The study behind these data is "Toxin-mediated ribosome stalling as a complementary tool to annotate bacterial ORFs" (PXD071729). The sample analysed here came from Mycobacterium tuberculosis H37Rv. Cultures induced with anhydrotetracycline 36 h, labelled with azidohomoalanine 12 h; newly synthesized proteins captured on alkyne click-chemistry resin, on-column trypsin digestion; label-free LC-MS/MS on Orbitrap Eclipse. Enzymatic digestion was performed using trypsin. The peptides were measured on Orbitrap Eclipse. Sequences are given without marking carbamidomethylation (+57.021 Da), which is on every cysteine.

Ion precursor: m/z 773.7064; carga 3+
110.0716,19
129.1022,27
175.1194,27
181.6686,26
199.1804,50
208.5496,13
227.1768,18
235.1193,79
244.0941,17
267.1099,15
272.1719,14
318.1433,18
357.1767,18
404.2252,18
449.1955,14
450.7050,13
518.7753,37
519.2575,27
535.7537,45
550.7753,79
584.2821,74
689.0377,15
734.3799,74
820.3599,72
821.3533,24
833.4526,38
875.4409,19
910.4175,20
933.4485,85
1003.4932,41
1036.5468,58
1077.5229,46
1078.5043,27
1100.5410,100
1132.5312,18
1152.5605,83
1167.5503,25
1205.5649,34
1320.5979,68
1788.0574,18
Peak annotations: 110.0716 imm H, 175.1194 y1, 404.2252 y3, 519.2575 y4, 535.7537 y8++, 584.2821 y9++, 820.3599 y6, 933.4485 y7, 1152.5605 b10, 1167.5503 y9
Assignment: IEKLEHEASDPHLWDDQTR [probable, 90%]
Modified residues: none | Intensity explained: 31% | From protein: Peptide chain release factor 2 (prfB, P9WHG1) | Position in protein: 32-50 | Protein's organism: Mycobacterium tuberculosis